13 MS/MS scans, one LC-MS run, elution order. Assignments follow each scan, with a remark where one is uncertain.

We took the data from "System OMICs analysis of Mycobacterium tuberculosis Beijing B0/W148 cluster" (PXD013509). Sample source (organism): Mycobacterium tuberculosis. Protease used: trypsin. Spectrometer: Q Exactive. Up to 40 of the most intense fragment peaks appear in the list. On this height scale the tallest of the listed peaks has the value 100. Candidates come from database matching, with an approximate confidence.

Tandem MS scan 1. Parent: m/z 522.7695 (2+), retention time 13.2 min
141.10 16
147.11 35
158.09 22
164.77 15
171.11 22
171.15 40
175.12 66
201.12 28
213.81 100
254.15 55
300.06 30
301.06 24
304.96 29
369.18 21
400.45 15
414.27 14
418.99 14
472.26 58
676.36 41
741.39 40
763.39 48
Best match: [-17.0265]-QGISSENAKK, 0.90
PTMs: cyclisation to pyroglutamate on the N-terminus
Molecular formula: C43H73N13O17
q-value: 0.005
Source protein: Nucleotide-binding protein Rv0566c (Rv0566c, P9WFK9)
Order not shown by the fragments: Q1-I3, S5-K9
Peak annotations: 254.15: a3, 763.39: y7, 676.36: y6, 147.11: y1, 369.18: b4

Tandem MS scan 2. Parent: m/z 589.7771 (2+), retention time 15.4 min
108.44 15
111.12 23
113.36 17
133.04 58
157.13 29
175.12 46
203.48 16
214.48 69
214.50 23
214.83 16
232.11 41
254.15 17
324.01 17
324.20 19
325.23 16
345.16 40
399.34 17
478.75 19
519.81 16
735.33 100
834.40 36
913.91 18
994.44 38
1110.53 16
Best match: IAC[+57.0215]VGESTADR, 0.90
PTMs: carbamidomethylation on C3
Molecular formula: C46H79N15O19S
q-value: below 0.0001
Order not shown by the fragments: I1-A2, G5-D10
Peak annotations: 735.33: y7, 133.04: imm C(cam), 175.12: y1, 345.16: b3, 994.44: y9, 834.40: y8, 157.13: a2

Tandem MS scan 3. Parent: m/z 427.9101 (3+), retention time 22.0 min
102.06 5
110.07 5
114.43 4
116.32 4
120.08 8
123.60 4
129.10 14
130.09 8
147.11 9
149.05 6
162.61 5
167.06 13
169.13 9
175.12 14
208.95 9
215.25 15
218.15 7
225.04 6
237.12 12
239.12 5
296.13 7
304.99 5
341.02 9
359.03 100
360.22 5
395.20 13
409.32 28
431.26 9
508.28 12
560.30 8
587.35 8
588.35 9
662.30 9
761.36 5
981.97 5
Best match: THGVILTEAAAAK, 0.99
PTMs: none
Molecular formula: C56H96N16O18
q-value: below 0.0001
Source protein: Protein Rv2204c (Rv2204c, P9WMN5)
Order not shown by the fragments: T1-H2, L6-T7
Peak annotations: 129.10: y1-H2O, 395.20: b4, 508.28: b5, 147.11: y1, 431.26: y5, 130.09: y1-NH3, 560.30: y6, 296.13: b3, 218.15: y2, 110.07: imm H, 360.22: y4, 239.12: b2, 102.06: imm E

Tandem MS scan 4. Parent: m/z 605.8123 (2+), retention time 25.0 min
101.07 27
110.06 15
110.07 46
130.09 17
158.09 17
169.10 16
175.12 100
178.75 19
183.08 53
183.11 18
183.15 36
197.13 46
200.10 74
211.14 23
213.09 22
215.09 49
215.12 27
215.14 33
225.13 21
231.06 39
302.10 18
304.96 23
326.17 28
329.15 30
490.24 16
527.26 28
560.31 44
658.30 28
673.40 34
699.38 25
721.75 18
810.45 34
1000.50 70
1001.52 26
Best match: DDAVHLINASR, 0.99
PTMs: none
Molecular formula: C50H83N17O18
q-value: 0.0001
Source protein: Protein translocase subunit SecA 2 (secA2, P9WGP3)
Order not shown by the fragments: I7-S10
Peak annotations: 175.12: y1, 110.07: imm H, 560.31: y5, 231.06: b2, 673.40: y6, 810.45: y7, 302.10: b3, 158.09: y1-NH3

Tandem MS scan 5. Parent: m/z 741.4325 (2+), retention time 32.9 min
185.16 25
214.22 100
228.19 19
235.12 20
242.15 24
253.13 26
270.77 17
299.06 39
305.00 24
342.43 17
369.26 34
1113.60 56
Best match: LVRPSAIYVGPGPR, 0.60
Peak annotations: 1113.60: y11, 369.26: b3, 185.16: a2

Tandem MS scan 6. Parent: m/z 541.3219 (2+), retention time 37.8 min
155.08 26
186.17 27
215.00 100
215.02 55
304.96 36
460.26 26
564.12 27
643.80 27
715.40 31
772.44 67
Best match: VIPGAGLAVER, 0.60
Peak annotations: 772.44: y8, 715.40: y7

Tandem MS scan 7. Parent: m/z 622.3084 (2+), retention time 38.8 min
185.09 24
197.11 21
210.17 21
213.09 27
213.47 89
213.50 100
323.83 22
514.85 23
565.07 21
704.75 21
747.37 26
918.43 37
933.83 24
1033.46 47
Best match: LPDGNGIELC[+57.0215]R, 0.90
PTMs: carbamidomethylation on C10
Molecular formula: C51H86N16O18S
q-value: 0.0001
Source protein: DNA-binding transcriptional activator DevR/DosR (devR, P9WMF9)
Order not shown by the fragments: L1-P2, G4-N5, G6-R11
Peak annotations: 1033.46: y9, 918.43: y8, 747.37: y6

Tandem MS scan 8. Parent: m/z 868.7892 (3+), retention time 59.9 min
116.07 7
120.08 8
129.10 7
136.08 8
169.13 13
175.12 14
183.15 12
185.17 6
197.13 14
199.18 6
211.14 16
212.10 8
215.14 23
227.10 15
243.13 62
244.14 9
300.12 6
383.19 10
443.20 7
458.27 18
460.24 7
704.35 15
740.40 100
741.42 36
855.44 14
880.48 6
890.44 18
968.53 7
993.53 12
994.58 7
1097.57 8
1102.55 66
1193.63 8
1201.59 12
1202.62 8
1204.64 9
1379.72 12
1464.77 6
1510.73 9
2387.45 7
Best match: LELPGIDVDKDVNVELDPGQPVSR, 0.90
PTMs: none
Molecular formula: C113H186N30O40
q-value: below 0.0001
Source protein: Heat shock protein Hsp (Heat-stress-induced ribosome-binding protein A) (hsp, O53673)
Order not shown by the fragments: L1-E2, L3-V14, P18-Q20, P21-S23
Peak annotations: 740.40: y7, 243.13: b2, 215.14: a2, 458.27: y4, 855.44: y8, 175.12: y1, 383.19: int. PGID, 1097.57: y10, 968.53: y9

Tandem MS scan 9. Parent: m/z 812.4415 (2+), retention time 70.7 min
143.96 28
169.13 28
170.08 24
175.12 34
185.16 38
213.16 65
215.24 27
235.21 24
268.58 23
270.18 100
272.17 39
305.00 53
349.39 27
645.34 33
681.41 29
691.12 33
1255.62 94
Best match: VLGVPVGEIDMIEPR, 0.90
PTMs: none
Molecular formula: C72H122N18O22S
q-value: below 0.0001
Source protein: MCE family protein 4D (mce4D, O53541)
Order not shown by the fragments: V1-L2, P5-D10, M11-E13
Peak annotations: 270.18: b3, 1255.62: y11, 213.16: b2, 272.17: y2, 185.16: a2, 175.12: y1, 645.34: y5

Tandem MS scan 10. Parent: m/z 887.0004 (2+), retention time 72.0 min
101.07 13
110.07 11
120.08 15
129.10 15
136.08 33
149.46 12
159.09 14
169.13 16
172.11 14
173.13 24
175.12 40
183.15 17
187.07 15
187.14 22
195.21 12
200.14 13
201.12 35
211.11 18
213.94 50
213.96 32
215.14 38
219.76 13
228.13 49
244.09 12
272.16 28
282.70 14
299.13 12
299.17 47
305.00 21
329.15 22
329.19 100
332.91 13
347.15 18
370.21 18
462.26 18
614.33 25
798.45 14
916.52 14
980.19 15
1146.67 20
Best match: TLITAAQYLALGIDPGR, 0.85
PTMs: none
Molecular formula: C80H133N21O24
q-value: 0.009
Source protein: Tryptophan--tRNA ligase (trpS, P9WFT3)
Order not shown by the fragments: T1-L2, I3-L9, A10-L11, G12-D14, P15-G16
Peak annotations: 329.19: y3, 175.12: y1, 215.14: b2, 136.08: imm Y, 614.33: y6, 187.14: a2, 798.45: y8, 101.07: imm Q

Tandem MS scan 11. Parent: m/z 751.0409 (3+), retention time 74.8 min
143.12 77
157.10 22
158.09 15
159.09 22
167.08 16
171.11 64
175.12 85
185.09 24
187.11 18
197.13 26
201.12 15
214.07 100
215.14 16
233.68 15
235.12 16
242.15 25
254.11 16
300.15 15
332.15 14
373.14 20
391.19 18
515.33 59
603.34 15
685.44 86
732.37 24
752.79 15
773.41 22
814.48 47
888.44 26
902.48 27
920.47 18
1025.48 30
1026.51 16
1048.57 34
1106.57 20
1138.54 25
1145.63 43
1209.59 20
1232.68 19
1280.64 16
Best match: AVLTDEQVDAALHDLNGWQR, 0.90
PTMs: none
Molecular formula: C97H151N29O33
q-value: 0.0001
Source protein: Putative pterin-4-alpha-carbinolamine dehydratase (Rv1159A, P9WI93)
Order not shown by the fragments: A1-V2, L3-D9, A11-L12, L15-Q19
Peak annotations: 175.12: y1, 143.12: a2, 171.11: b2, 1025.48: y8, 888.44: y7, 159.09: imm W, 773.41: y6, 1209.59: y10, 1280.64: y11, 158.09: y1-NH3

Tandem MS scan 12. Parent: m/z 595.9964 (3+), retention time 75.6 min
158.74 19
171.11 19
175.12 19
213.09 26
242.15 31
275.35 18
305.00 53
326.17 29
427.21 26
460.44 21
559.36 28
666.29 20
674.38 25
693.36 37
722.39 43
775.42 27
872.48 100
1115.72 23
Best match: IQFTPDLVPTDIIGTR, 0.90
PTMs: none
Molecular formula: C81H132N20O25
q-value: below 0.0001
Source protein: Chaperone MoxR1 (moxR1, Q79FN7)
Order not shown by the fragments: I1-Q2, F3-V8, D11-T15
Peak annotations: 872.48: y8, 242.15: b2, 326.17: int. PDL, 775.42: y7, 427.21: int. TPDL, 213.09: int. PD, 674.38: y6, 171.11: int. IG, 175.12: y1

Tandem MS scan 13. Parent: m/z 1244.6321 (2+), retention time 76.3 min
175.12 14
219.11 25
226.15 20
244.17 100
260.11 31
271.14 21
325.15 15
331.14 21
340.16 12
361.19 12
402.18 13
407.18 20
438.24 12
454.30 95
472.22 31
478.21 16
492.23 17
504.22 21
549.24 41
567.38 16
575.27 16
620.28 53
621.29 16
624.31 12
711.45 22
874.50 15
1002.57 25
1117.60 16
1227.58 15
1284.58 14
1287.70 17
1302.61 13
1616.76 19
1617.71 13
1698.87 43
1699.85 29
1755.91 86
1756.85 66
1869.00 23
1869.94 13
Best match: AFMQAAIGPGQEGLDQYGSIPLPK, 0.99
PTMs: none
Molecular formula: C112H174N28O34S
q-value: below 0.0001
Source protein: Phosphate-binding protein PstS 2 (pstS2, P9WGT9)
Order not shown by the fragments: A1-F2, M3-Q4, P9-E12, G13-L14, G18-S19, P21-L22, P23-K24
Peak annotations: 244.17: y2, 454.30: y4, 1755.91: y17, 620.28: b6, 1698.87: y16, 549.24: b5, 260.11: int. MQ, 1002.57: y9, 219.11: b2, 1869.00: y18, 711.45: y7, 271.14: int. QAA, 226.15: y2-H2O, 407.18: int. FMQ, 1287.70: y12, 478.21: b4, 567.38: y5, 1117.60: y10, 874.50: y8